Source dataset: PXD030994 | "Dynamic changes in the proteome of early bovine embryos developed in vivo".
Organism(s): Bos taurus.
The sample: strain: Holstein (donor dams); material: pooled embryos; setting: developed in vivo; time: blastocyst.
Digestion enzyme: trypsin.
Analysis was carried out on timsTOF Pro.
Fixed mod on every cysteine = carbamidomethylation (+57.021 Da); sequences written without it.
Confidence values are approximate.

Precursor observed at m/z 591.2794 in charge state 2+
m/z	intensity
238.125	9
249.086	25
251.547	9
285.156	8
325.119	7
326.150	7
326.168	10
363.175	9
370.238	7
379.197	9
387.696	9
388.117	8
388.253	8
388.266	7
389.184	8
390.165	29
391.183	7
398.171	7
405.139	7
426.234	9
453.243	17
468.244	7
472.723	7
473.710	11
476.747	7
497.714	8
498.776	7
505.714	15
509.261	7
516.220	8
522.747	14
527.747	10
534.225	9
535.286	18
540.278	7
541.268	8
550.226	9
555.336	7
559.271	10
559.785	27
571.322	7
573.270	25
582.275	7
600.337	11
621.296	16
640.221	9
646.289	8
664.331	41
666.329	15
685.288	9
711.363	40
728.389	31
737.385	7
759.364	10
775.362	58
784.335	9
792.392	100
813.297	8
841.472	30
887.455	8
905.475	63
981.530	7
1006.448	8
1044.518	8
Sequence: M[Oxidation]EIQEM[Oxidation]QLK
Posterior probability: 0.60
Also possible: M[Oxidation]ELQEM[Oxidation]QLK (confidence 0.35)
Mass alone cannot separate the I and L versions.
Observed mass: 1180.544 Da
Ions assigned (best match): a2 = 249.086 | b3-CH4SO = 326.168 | y6-H2O^2 = 387.696 | y3 = 388.253 | M[Oxidation]QL internal = 389.184 | b3 = 390.165 | QEM[Oxidation] internal = 405.139 | y7^2 = 453.243 | y4 = 535.286 | precursor-H2O^2 = 582.275 | y5-CH4SO = 600.337 | y5 = 664.331 | y6-CH4SO = 728.389 | y6-NH3 = 775.362 | y6 = 792.392 | y7-CH4SO = 841.472 | y7-H2O = 887.455 | y7 = 905.475